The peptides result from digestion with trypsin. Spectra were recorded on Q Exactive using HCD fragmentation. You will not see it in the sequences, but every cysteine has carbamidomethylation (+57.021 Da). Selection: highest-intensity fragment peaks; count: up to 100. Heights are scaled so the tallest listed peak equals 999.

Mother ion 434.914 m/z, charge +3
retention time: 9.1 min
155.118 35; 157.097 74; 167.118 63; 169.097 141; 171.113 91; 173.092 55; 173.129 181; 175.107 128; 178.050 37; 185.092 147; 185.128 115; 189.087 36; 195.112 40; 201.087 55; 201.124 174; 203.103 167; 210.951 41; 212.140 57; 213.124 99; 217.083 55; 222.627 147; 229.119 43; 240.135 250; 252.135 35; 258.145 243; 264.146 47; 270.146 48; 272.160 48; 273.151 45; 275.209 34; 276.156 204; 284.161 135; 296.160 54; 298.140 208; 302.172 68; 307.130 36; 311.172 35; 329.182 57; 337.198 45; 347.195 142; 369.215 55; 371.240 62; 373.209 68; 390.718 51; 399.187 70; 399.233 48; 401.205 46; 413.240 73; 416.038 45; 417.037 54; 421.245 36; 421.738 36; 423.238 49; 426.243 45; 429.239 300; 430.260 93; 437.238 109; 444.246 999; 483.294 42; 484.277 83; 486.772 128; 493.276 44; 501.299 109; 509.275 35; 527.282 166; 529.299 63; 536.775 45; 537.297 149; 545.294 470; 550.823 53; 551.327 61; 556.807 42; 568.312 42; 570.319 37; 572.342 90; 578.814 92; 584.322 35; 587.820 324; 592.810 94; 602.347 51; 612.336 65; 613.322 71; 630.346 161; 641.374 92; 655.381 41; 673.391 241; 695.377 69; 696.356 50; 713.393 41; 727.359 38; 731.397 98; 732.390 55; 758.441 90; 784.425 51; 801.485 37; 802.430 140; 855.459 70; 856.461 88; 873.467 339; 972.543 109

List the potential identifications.
KTTVAEKTPAEK (very strong)

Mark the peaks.
157.097 = b3-H2O^2, 169.097 = int PA, 171.113 = int VA, 173.092 = int AE-CO, 173.129 = int TV-CO, 175.107 = int TT-CO, 185.092 = int TT-H2O, 201.087 = int AE, 201.124 = int TV, 203.103 = int TT, 212.140 = b2-H2O, 213.124 = b2-NH3, 222.627 = y4^2, 252.135 = int TPA-H2O, 258.145 = y2-H2O, 264.146 = y5-H2O^2, 270.146 = int TPA, 272.160 = int TVA, 273.151 = y5^2, 276.156 = y2, 284.161 = int TTV-H2O, 298.140 = int PAE, 302.172 = int TTV, 329.182 = y3-H2O, 337.198 = y6^2, 347.195 = y3, 373.209 = int TTVA, 399.187 = int TPAE, 401.205 = int TVAE, 413.240 = b4-NH3, 421.245 = b8-H2O^2, 421.738 = b8-NH3^2, 429.239 = parent-NH3^3, 437.238 = y8^2, 444.246 = y4, 483.294 = b5-H2O, 484.277 = b5-NH3, 486.772 = y9^2, 501.299 = b5, 527.282 = y5-H2O, 537.297 = y10^2, 545.294 = y5, 578.814 = b11^2, 587.820 = y11^2, 612.336 = b6-H2O, 613.322 = b6-NH3, 630.346 = b6, 655.381 = y6-H2O, 673.391 = y6, 758.441 = b7, 784.425 = y7-H2O, 802.430 = y7, 855.459 = y8-H2O, 873.467 = y8, 972.543 = y9

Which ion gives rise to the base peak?
The peak at m/z 444.246 is the ion y4, which here means the last 4 residues (PAEK), charge 1+.